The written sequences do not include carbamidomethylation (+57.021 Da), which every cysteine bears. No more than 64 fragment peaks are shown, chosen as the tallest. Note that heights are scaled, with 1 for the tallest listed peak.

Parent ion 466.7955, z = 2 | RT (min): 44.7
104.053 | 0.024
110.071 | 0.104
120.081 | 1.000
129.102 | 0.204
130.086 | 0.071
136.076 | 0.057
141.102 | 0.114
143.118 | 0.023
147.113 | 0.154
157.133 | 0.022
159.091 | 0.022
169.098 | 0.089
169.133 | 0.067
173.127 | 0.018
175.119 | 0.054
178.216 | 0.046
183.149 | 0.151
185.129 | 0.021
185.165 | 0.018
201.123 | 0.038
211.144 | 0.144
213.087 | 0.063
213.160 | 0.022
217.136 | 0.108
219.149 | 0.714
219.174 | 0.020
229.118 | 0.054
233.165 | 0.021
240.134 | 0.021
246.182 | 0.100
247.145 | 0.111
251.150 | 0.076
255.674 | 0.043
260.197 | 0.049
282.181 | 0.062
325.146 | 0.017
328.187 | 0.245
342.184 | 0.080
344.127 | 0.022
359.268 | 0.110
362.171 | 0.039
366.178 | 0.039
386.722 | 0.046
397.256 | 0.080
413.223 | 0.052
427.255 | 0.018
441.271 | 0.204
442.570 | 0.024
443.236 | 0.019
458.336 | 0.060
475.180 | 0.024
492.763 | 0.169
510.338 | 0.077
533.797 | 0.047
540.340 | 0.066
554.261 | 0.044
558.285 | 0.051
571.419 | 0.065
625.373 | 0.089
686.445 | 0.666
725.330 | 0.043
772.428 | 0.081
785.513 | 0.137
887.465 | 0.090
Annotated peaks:
- 147.113: y1
- 246.182: y2
- 359.268: y3
- 458.336: y4
- 571.419: y5
- 686.445: y6
- 785.513: y7
- 247.145: b2
- 362.171: b3
- 129.102: y1-H2O
- 130.086: y1-NH3
- 219.149: a2
- 185.165: int(LV-CO)
- 201.123: int(DL-CO)
- 213.160: int(LV)
- 229.118: int(DL)
- 328.187: int(VDL)
- 427.255: int(VDLV)
- 441.271: int(DLVL)
- 120.081: F immonium
ID: FVDLVLVK - 0.99
Modifications: none; Theoretical neutral mass: 931.5743 Da; Cleavages seen: 7 of 7; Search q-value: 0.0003; Residues the ladder does not order: none

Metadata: Experimental condition: run type: standard; material: synthetic tryptic peptide pool. Fragmentation was carried out by HCD, with Orbitrap Fusion ETD as the instrument. Origin: chemical peptide synthesis.